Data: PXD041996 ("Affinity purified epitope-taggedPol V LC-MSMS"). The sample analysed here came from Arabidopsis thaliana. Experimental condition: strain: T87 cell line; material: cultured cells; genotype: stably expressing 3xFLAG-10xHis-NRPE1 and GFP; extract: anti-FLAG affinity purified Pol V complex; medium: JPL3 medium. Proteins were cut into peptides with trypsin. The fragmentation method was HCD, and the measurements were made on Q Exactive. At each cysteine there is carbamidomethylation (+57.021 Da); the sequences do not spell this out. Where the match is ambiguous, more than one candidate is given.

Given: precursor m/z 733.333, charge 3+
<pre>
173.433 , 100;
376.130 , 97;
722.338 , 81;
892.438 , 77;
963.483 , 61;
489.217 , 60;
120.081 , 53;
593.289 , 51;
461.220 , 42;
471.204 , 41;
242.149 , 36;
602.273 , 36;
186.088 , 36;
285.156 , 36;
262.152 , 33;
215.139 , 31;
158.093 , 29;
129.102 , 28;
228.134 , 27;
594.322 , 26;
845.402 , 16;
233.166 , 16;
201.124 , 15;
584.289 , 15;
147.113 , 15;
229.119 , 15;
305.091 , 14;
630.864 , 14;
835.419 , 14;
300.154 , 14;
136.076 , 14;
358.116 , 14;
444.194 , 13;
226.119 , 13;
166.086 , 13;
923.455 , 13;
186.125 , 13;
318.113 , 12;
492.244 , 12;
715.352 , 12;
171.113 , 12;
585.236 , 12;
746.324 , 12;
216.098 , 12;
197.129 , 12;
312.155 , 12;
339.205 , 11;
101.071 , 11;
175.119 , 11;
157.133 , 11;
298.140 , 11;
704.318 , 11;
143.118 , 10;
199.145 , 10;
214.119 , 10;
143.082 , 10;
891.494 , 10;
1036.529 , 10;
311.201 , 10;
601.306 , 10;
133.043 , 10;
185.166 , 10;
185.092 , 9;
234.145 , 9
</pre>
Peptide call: NAVDMALADSSCAGLETTESR (prob. 99%)
Formula: C86H144N26O37S2 | Calculated monoisotopic mass: 2196.9627 Da | Intensity explained: 43% | Precursor neutral mass: 2196.977 Da
Annotated peaks:
<pre>
173.433 , 100 ?;
376.130 , 97 int(SCAG);
722.338 , 81 y6;
892.438 , 77 y8;
963.483 , 61 y9;
489.217 , 60 ?;
120.081 , 53 ?;
593.289 , 51 y5;
461.220 , 42 ?;
471.204 , 41 ?;
242.149 , 36 int(AGL);
602.273 , 36 ?;
186.088 , 36 b2;
285.156 , 36 b3;
262.152 , 33 y2;
215.139 , 31 ?;
158.093 , 29 a2;
129.102 , 28 ?;
228.134 , 27 ?;
594.322 , 26 ?;
845.402 , 16 ?;
233.166 , 16 ?;
201.124 , 15 ?;
584.289 , 15 ?;
147.113 , 15 ?;
229.119 , 15 ?;
305.091 , 14 ?;
630.864 , 14 ?;
835.419 , 14 y7;
300.154 , 14 int(LAD);
136.076 , 14 ?;
358.116 , 14 ?;
444.194 , 13 ?;
226.119 , 13 ?;
166.086 , 13 ?;
923.455 , 13 ?;
186.125 , 13 ?;
318.113 , 12 int(DMA);
492.244 , 12 y4;
715.352 , 12 b7;
171.113 , 12 ?;
585.236 , 12 b6-NH3;
746.324 , 12 ?;
216.098 , 12 ?;
197.129 , 12 ?;
312.155 , 12 ?;
339.205 , 11 ?;
101.071 , 11 ?;
175.119 , 11 y1;
157.133 , 11 ?;
298.140 , 11 ?;
704.318 , 11 y6-H2O;
143.118 , 10 ?;
199.145 , 10 ?;
214.119 , 10 ?;
143.082 , 10 ?;
891.494 , 10 ?;
1036.529 , 10 ?;
311.201 , 10 ?;
601.306 , 10 ?;
133.043 , 10 immonium C(cam);
185.166 , 10 ?;
185.092 , 9 ?;
234.145 , 9 ?
</pre>